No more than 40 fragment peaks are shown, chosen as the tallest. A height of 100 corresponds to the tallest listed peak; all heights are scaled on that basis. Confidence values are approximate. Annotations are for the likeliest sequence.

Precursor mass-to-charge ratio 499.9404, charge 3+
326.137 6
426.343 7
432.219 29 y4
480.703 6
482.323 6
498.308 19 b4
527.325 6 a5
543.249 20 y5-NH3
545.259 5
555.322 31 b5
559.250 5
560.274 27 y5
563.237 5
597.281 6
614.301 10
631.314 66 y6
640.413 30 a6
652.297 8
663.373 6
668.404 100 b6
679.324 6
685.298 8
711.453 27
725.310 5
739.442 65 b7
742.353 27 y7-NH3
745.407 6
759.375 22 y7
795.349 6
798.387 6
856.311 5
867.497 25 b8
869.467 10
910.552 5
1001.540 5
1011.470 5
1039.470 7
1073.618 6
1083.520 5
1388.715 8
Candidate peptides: {"RLLDGLAQAQAEGR": "very strong, 99%"}
PTMs: none
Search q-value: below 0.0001
Protein match: 1-phosphatidylinositol 4,5-bisphosphate phosphodiesterase beta-3 (PLCB3, Q01970)
Residues: 991-1004
Taxon: Homo sapiens
Precursor neutral mass: 1496.799 Da
Order not fixed by the main ion series: R1-D4, A11-R14

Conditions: Sampled organism(s): Homo sapiens. Conditions of this sample: material: esophageal biopsy. The protease here was trypsin. Which instrument? timsTOF Pro 2.